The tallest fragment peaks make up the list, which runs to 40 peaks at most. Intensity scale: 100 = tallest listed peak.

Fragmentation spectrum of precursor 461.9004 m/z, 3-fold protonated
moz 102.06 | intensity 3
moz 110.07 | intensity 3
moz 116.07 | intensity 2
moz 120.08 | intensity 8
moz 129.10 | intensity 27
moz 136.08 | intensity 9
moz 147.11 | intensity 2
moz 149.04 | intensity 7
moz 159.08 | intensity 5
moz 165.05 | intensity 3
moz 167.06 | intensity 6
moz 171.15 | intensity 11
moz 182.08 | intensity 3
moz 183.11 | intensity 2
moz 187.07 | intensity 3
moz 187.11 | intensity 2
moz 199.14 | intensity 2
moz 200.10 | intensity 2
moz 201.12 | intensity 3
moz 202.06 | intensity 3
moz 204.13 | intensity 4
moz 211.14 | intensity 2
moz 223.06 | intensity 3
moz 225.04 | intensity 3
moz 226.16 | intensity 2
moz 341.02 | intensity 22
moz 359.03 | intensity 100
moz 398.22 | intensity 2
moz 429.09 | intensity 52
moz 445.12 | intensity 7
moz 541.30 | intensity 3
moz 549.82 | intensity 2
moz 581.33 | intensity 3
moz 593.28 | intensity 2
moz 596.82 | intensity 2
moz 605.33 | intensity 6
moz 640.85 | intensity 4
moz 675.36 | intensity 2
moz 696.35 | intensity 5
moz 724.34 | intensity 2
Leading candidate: VVDADEM(+15.99)YLKGK (prob. 90%)
Modified residues: oxidation on M7 | Precursor error: +3.0 ppm | Matched intensity: 18% | Bond coverage: 3 of 11 | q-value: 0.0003 | Neutral mass: 1382.679 Da | Order not shown by the fragments: D3-K10
Explained peaks:
moz 102.06 | intensity 3 | annotation imm E
moz 110.07 | intensity 3 | annotation unassigned
moz 116.07 | intensity 2 | annotation unassigned
moz 120.08 | intensity 8 | annotation unassigned
moz 129.10 | intensity 27 | annotation y1-H2O
moz 136.08 | intensity 9 | annotation imm Y
moz 147.11 | intensity 2 | annotation y1
moz 149.04 | intensity 7 | annotation unassigned
moz 159.08 | intensity 5 | annotation unassigned
moz 165.05 | intensity 3 | annotation unassigned
moz 167.06 | intensity 6 | annotation unassigned
moz 171.15 | intensity 11 | annotation a2
moz 182.08 | intensity 3 | annotation unassigned
moz 183.11 | intensity 2 | annotation unassigned
moz 187.07 | intensity 3 | annotation unassigned
moz 187.11 | intensity 2 | annotation y2-NH3
moz 199.14 | intensity 2 | annotation b2
moz 200.10 | intensity 2 | annotation unassigned
moz 201.12 | intensity 3 | annotation unassigned
moz 202.06 | intensity 3 | annotation unassigned
moz 204.13 | intensity 4 | annotation y2
moz 211.14 | intensity 2 | annotation unassigned
moz 223.06 | intensity 3 | annotation unassigned
moz 225.04 | intensity 3 | annotation unassigned
moz 226.16 | intensity 2 | annotation unassigned
moz 341.02 | intensity 22 | annotation unassigned
moz 359.03 | intensity 100 | annotation unassigned
moz 398.22 | intensity 2 | annotation unassigned
moz 429.09 | intensity 52 | annotation unassigned
moz 445.12 | intensity 7 | annotation unassigned
moz 541.30 | intensity 3 | annotation unassigned
moz 549.82 | intensity 2 | annotation unassigned
moz 581.33 | intensity 3 | annotation unassigned
moz 593.28 | intensity 2 | annotation y10(2+)
moz 596.82 | intensity 2 | annotation unassigned
moz 605.33 | intensity 6 | annotation unassigned
moz 640.85 | intensity 4 | annotation unassigned
moz 675.36 | intensity 2 | annotation unassigned
moz 696.35 | intensity 5 | annotation unassigned
moz 724.34 | intensity 2 | annotation unassigned

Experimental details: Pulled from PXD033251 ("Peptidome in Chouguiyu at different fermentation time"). Material from Siniperca chuatsi was analysed. Conditions of this sample: material: fermented fish (Chouguiyu); treatment: spontaneous fermentation; time: 8 days fermentation; extract: peptide extract (0.01 M HCl, ethanol deproteinised). The peptides under study were measured in the absence of a protease digestion step. Spectra from Q Exactive HF, fragmentation method HCD.